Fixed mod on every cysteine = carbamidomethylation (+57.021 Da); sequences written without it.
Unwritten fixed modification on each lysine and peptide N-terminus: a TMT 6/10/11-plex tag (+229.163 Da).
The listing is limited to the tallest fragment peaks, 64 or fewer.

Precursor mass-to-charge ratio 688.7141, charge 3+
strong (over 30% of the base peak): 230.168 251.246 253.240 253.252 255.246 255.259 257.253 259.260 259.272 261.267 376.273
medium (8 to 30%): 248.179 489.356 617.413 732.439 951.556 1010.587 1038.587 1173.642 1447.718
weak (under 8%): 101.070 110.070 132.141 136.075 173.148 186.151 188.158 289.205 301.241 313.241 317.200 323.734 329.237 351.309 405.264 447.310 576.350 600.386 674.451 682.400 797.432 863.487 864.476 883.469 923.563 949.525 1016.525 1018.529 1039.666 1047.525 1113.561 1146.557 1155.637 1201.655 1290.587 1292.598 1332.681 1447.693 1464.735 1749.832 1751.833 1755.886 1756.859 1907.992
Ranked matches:
#1 SKYNSYMDQLK (90%)
Mods: only the fixed ones; Calculated mass: 2063.1330 Da; Precursor error: -6.1 ppm; Explained intensity: 22%; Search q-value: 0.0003; Order taken from the database: Y3-N4
What each peak is:
ion	m/z
immonium Q	101.070
immonium Y	136.075
whole tag	230.168
a1+	289.205
b1+	317.200
y1+	376.273
y2+	489.356
y3-NH3+	600.386
y3+	617.413
b2+	674.451
y4+	732.439
y5+	863.487
a4+	923.563
b4+	951.556
b5+	1038.587
y7+	1113.561
b6+	1201.655
b7+	1332.681
b8+	1447.718

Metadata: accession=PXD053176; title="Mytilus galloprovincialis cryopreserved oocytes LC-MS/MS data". The biological material was derived from Mytilus galloprovincialis. Experimental condition: material: oocytes; multiplexed conditions: seawater control, DMSO 1.5 M, ethylene glycol 1.5 M, each cryoprotectant with flash freezing or monitored slow freezing; fraction: 7. Peptides were produced with trypsin as the protease. MS/MS acquired on LTQ Orbitrap Elite.